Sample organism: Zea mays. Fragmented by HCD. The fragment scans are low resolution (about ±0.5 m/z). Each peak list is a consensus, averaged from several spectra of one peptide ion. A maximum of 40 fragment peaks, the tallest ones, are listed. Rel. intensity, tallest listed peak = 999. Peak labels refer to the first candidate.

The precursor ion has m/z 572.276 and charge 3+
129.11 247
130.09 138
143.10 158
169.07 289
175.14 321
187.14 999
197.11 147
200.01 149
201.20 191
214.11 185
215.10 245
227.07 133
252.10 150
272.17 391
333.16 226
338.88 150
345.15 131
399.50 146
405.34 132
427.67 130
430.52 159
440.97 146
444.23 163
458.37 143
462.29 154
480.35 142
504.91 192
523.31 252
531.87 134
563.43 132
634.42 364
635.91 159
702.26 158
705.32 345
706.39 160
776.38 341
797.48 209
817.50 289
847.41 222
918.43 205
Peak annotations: 333.16 -> y3, 462.29 -> y4, 634.42 -> y6, 705.32 -> y7, 776.38 -> y8, 847.41 -> y9, 918.43 -> y10, 215.10 -> b2, 272.17 -> b3, 797.48 -> b8, 129.11 -> y1-H2O, 444.23 -> y4-H2O, 197.11 -> b2-H2O, 187.14 -> a2, 706.39 -> y7 13C
Best hit: DVGEEPAVAAAAATEGEK (99%)
Modified residues: none
Backbone bonds with an ion: 9 of 17